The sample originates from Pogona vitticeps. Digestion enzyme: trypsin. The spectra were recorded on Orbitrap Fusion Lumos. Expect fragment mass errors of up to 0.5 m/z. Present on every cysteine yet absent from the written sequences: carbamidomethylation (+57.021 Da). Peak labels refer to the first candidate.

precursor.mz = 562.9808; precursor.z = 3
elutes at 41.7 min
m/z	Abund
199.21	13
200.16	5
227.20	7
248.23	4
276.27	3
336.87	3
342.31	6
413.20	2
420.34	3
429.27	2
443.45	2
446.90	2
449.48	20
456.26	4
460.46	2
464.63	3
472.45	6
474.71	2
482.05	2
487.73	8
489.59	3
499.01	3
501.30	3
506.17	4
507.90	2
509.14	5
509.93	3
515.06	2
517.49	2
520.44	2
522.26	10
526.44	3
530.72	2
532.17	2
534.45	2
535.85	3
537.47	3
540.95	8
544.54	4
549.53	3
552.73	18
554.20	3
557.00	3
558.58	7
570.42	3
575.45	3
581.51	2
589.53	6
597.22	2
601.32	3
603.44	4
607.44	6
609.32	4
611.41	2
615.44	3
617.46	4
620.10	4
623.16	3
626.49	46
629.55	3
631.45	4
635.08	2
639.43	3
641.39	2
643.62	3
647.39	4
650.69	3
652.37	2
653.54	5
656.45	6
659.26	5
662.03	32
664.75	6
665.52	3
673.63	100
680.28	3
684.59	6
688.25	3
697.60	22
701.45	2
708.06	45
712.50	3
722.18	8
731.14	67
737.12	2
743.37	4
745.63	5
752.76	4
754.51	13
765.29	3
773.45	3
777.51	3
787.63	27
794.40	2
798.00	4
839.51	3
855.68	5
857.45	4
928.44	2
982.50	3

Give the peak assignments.
199.21 a(2), 342.31 b(3), 449.48 y(12)+++, 544.54 y(5), 673.63 y(12)++ or b(6), 731.14 y(13)++, 787.63 y(7) or y(14)++

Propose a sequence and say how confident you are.
#1 ILDPAYQVDKGGRVR (99%)

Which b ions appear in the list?
b3.

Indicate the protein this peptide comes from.
Myosin-binding protein C, slow-type isoform X1 (MYBPC1, A0A6J0U5T7), residues 307 to 321.

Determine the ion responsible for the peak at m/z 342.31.
What appears at m/z 342.31 is b(3), namely the first 3 residues (ILD), charge 1+.